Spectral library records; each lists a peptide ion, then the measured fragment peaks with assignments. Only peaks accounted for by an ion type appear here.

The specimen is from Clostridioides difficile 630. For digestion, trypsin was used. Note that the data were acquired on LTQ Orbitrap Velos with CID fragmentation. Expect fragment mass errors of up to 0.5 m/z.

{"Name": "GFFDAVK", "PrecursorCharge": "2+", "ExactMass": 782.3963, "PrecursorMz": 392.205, "mzs": [120.00, 147.05, 177.06, 205.04, 317.21, 352.17, 383.33, 432.23, 579.31, 580.32, 637.31], "intensities": [7, 2, 30, 23, 1, 2, 3, 6, 100, 4, 6], "assignment": ["imm F", "y1", "a2", "b2", "y3", "b3", "p-H2O^2", "y4", "y5", "y5 M+1", "b6"]}
Estimated probability: 99%